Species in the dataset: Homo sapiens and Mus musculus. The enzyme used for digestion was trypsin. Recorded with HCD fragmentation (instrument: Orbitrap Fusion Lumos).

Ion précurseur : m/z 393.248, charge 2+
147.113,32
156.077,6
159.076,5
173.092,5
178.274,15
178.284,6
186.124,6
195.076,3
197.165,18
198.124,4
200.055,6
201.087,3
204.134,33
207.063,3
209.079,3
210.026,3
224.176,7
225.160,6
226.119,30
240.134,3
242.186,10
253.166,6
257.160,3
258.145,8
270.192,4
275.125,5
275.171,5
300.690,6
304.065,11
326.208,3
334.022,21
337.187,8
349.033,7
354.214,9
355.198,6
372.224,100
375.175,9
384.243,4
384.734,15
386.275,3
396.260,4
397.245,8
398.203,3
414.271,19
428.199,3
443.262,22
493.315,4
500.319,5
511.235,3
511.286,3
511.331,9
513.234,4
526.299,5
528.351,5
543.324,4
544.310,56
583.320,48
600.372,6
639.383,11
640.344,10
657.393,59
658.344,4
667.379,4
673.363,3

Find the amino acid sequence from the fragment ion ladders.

The precursor has m/z 393.248 and charge 2+, which gives a neutral mass of 784.481 Da.

We read the y series from the C-terminus, starting from water plus a proton (19.018):
y1 147.113: +128.095 = K
y2 275.171: +128.058 = Q
y3 372.224: +97.053 = P
y4 443.262: +71.038 = A
y5 544.310: +101.048 = T
y6 657.393: +113.083 = L/I
The last y ion falls 128.10 short of MH+, which corresponds to K

From a start of one proton (1.007), the b ions read from the N-terminal end:
b2 242.186: +241.179 = perhaps K + L/I (order unknown)
b4 414.271: +172.085 = perhaps A + T (order unknown)
b6 639.383: +225.112 = perhaps P + Q (order unknown)
From the final b ion to the whole peptide (MH+ minus water): 128.10 = K

Peptide: KLTAPQK | calculated mass: 784.481 Da. The ladders do not distinguish L from I.

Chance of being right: 0.99
Marked peaks:
ion	m/z
y1	147.113
TA internal	173.092
PQ-CO internal	198.124
b2-H2O	224.176
b2-NH3	225.160
PQ internal	226.119
b2	242.186
y2-H2O	257.160
y2-NH3	258.145
y2	275.171
b3-NH3	326.208
y3-H2O	354.214
y3-NH3	355.198
y3	372.224
p-H2O 2+	384.243
p-NH3 2+	384.734
a4	386.275
b4-H2O	396.260
b4-NH3	397.245
TAPQ internal	398.203
b4	414.271
y4	443.262
b5-H2O	493.315
y5-H2O	526.299
y5	544.310
b6	639.383
y6	657.393